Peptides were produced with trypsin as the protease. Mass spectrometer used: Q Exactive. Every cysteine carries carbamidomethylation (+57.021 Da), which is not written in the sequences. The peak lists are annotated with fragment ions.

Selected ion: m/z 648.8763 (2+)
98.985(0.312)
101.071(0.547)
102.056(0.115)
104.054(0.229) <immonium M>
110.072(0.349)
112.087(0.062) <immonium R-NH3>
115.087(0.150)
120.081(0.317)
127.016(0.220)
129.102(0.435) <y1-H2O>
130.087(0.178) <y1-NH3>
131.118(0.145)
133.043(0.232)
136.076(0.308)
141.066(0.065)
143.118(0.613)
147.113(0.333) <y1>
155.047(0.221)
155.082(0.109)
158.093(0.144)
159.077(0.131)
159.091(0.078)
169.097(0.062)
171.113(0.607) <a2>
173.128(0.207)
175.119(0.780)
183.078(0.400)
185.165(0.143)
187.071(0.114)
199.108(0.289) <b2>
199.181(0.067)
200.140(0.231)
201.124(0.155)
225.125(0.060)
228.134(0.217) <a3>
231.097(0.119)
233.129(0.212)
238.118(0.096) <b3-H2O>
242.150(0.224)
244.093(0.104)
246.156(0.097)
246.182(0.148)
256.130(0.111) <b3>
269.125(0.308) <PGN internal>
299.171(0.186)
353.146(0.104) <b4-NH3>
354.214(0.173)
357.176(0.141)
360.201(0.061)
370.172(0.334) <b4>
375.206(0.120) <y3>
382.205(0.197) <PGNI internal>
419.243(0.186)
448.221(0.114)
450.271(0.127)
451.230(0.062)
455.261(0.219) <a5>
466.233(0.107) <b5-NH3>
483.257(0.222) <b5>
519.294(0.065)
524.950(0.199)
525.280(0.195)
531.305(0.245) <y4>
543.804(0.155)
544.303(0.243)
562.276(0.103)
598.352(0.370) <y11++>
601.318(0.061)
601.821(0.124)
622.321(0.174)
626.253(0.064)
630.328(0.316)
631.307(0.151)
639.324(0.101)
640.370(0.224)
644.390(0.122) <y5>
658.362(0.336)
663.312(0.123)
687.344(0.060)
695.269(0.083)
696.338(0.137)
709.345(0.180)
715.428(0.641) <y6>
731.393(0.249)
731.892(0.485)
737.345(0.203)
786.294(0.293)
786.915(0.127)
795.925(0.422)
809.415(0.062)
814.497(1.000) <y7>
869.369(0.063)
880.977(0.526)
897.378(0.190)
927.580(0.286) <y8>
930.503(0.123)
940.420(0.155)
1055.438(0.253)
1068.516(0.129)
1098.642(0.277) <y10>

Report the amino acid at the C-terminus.
Lysine (K).

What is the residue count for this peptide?
Peptide length = 12 residues.

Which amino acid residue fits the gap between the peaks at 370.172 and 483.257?
Peak-to-peak difference 113.085; matches leucine or isoleucine (L/I), residue mass 113.084.

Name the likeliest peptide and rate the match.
{"TPGNIVAIRPMK": "99%"}

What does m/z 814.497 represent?
m/z 814.497, ion y7, the last 7 residues (VAIRPMK), charge 1+.

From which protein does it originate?
Cell shape-determining protein MreB (mreB, A0A7Y4M679), residues 65 to 76.

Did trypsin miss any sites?
No site was missed.

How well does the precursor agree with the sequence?
The deviation from the calculated m/z of 648.8765 is -0.3 ppm.